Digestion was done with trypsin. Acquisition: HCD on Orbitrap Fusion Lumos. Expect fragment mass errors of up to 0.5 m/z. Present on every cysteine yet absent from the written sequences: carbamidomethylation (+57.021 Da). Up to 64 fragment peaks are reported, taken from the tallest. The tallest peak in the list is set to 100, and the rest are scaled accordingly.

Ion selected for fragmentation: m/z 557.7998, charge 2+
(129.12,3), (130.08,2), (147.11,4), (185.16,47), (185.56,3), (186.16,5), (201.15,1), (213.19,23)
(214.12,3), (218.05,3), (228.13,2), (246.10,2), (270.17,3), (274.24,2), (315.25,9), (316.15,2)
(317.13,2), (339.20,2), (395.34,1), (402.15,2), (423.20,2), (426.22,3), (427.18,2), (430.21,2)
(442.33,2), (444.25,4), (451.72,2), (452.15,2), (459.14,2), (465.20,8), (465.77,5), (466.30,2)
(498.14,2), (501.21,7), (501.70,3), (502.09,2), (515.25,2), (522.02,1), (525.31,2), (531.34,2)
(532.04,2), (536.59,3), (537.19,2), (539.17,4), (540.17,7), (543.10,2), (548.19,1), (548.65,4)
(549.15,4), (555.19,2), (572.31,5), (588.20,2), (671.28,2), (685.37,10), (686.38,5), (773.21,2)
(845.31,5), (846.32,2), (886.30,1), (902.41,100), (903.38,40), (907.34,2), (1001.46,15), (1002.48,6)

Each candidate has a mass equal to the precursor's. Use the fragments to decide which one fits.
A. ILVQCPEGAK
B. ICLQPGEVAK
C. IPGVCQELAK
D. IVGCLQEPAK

The answer is D. Matching the b and y ions to the spectrum gives 6 for A, 7 for B, 5 for C and 17 for D.

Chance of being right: 99%
Matched peaks:
129.12 y1-H2O
147.11 y1
185.16 a2
213.19 b2
218.05 y2
270.17 b3
315.25 y3
426.22 y4-H2O
430.21 b4
444.25 y4
451.72 y8 2+
501.21 y9 2+
525.31 b5-H2O
572.31 y5
685.37 y6
686.38 y6 isotope
902.41 y8
903.38 y8 isotope
1001.46 y9
1002.48 y9 isotope